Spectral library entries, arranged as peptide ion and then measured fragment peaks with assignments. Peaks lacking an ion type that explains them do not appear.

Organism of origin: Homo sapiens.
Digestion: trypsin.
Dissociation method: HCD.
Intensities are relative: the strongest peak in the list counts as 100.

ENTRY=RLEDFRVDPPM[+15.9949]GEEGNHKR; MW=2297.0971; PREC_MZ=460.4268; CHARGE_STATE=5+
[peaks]
120.080  6 [imm(F)] / 159.076  9 [int. GE-CO] / 175.118  21 [y1]
187.071  10 [int. GE] / 303.213  17 [y2] / 361.687  9 [y6-H2O++]
370.691  12 [y6++] / 390.847  5 [y10+++] / 409.217  10 [b6++]
426.209  5 [y7-H2O++] / 440.270  7 [y3] / 463.723  33 [y8++]
514.260  52 [b4] / 516.265  100 [b8++] / 564.791  56 [b9++]
565.293  57 [b9++ isotope] / 585.768  5 [y10++] / 611.333  16 [y5]
740.375  13 [y6] / 926.439  6 [y8]
END
Match probability: 0.99

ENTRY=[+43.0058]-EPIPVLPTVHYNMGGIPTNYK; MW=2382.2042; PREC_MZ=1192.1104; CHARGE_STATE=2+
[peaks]
145.061  5 [a1] / 169.134  33 [int. PV-CO] / 173.056  29 [b1]
181.097  7 [int. PT-H2O] / 183.149  45 [int. PI-CO] / 197.128  50 [int. PV]
199.107  7 [int. PT] / 211.144  23 [int. PI] / 270.108  71 [b2]
295.140  15 [int. PTN-H2O] / 308.197  7 [int. PIP] / 310.177  13 [y2]
310.212  43 [int. IPV] / 313.150  15 [int. PTN] / 355.196  15 [a3]
383.192  20 [b3] / 407.264  24 [int. PIPV] / 424.219  24 [y3]
435.235  10 [int. PTVH] / 476.214  11 [int. PTNY] / 508.315  6 [int. PVLPT]
520.347  10 [int. PIPVL] / 525.266  6 [y4] / 598.299  9 [int. PTVHY]
604.310  10 [y5-H2O] / 605.292  13 [y5-NH3] / 622.319  100 [y5]
697.830  7 [y12++] / 712.343  7 [int. PTVHYN] / 846.414  21 [y15++]
849.447  14 [y8] / 902.958  7 [y16++] / 980.493  8 [y9]
1001.019  20 [y18++] / 1094.528  17 [y10] / 1257.592  17 [y11]
1394.647  17 [y12] / 1691.817  43 [y15] / 1804.920  9 [y16]
END
Match probability: 0.99